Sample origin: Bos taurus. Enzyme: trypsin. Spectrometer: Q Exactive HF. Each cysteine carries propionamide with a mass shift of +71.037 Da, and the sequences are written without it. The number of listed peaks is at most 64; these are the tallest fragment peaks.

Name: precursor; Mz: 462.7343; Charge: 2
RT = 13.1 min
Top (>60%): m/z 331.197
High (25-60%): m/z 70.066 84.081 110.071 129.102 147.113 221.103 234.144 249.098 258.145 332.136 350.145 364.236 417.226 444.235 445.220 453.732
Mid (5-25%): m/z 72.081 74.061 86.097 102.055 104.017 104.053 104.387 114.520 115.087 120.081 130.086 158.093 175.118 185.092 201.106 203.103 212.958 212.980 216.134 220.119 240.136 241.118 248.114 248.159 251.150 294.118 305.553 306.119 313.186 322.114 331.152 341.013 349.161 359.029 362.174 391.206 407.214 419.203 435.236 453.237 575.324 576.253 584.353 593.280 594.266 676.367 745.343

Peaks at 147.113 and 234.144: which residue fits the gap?
Subtraction gives 87.031, which matches the residue mass of serine (S) (87.032).

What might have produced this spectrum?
{"(-17.03)-QHTIMPSK": "confident, 99%"}

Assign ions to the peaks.
331.197 (y3), 147.113 (y1), 249.098 (b2), 350.145 (b3), 129.102 (y1-H2O), 84.081 (imm(K-NH3)), 332.136 (b3-H2O), 453.732 (precursor-H2O²⁺), 70.066 (imm(P)), 221.103 (a2), 445.220 (b4-H2O), 110.071 (imm(H)), 234.144 (y2), 86.097 (imm(L/I)), 130.086 (y1-NH3), 676.367 (y6), 576.253 (b5-H2O), 74.061 (imm(T)), 104.053 (imm(M)), 313.186 (y3-H2O), 185.092 (int. PS), 594.266 (b5), 575.324 (y5), 216.134 (y2-H2O), 407.214 (y7²⁺)

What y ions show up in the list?
y1, y2, y3, y5, y6 and y7.

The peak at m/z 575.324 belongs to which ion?
The signal at m/z 575.324 corresponds to y5, namely the last 5 residues (IMPSK), charge 1+.

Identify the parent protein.
S-methyl-5'-thioadenosine phosphorylase (MTAP, Q3MHF7), residues 64 to 71.

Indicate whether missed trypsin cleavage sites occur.
Count: 0.